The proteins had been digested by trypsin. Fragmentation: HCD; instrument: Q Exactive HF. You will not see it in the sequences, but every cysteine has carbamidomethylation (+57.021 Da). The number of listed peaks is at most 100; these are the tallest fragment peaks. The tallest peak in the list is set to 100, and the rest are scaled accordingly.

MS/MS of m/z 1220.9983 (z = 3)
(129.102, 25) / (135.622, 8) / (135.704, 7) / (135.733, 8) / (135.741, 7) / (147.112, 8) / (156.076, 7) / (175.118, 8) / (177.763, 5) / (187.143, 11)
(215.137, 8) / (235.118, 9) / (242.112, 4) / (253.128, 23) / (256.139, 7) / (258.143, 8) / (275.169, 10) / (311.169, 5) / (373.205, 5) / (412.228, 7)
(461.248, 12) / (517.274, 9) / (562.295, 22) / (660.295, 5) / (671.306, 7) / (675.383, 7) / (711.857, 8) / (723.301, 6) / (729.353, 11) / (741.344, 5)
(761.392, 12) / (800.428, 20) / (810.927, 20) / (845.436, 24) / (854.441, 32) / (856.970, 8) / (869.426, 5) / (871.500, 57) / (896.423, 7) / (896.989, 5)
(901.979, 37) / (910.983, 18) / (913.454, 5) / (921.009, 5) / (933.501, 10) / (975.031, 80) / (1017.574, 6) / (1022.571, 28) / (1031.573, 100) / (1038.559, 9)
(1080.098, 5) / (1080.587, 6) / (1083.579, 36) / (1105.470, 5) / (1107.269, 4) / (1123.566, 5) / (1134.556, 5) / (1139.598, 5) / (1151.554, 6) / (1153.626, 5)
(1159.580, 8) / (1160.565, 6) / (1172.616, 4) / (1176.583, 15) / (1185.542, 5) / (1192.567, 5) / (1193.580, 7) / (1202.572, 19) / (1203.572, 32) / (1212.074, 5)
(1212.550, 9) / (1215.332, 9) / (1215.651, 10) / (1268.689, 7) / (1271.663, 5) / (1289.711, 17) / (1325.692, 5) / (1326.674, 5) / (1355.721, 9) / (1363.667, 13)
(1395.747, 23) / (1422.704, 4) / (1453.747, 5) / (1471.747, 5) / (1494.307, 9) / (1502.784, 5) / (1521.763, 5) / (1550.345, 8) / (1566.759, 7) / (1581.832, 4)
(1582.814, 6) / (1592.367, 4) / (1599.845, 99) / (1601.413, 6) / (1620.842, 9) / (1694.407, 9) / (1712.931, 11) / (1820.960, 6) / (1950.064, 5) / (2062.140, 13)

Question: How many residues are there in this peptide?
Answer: The peptide has 34 residues.

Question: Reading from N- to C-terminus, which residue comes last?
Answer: Lysine, written K.

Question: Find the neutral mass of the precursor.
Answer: (m/z − 1.00728) × 3 = 3659.973 Da.

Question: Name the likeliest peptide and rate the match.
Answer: TLEGMGAVHALRGEVVSIKIPFSGKPDPVITWQK
Confidence: near certain, 99%
Alternatives: n/a

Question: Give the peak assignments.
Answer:
m/z 1031.573: b20++
m/z 1599.845: y14
m/z 975.031: b19++
m/z 871.500: y7
m/z 901.979: b18-H2O++
m/z 1083.579: y9
m/z 854.441: b17++
m/z 1022.571: b20-H2O++
m/z 129.102: y1-H2O
m/z 845.436: b17-H2O++
m/z 1395.747: b27++
m/z 562.295: y4
m/z 810.927: b16++
m/z 800.428: y14++
m/z 910.983: b18++
m/z 1289.711: b25++
m/z 2062.140: b20
m/z 461.248: y3
m/z 761.392: b15++
m/z 187.143: a2
m/z 1712.931: y15
m/z 275.169: y2
m/z 1620.842: b16
m/z 1215.332: parent-NH3+++
m/z 517.274: internal-PFSGK
m/z 1355.721: y12
m/z 711.857: b14++
m/z 856.970: y15++
m/z 215.137: b2
m/z 258.143: y2-NH3
m/z 1550.345: b30++
m/z 147.112: y1
m/z 1268.689: y11
m/z 896.423: b9
m/z 675.383: y5
m/z 1820.960: b18
m/z 1582.814: y14-NH3
m/z 1080.098: b21++
m/z 1502.784: y13
m/z 1521.763: b15
m/z 1153.626: b22++
m/z 660.295: b7
m/z 921.009: y16++
m/z 1592.367: b31-NH3++
m/z 1581.832: y14-H2O
m/z 1422.704: b14

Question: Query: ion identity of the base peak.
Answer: The ion b20++ accounts for m/z 1031.573: the first 20 residues (TLEGMGAVHALRGEVVSIKI), charge 2+.

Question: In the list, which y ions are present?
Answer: y1, y2, y3, y4, y5, y7, y9, y11, y12, y13, y14, y15 and y16.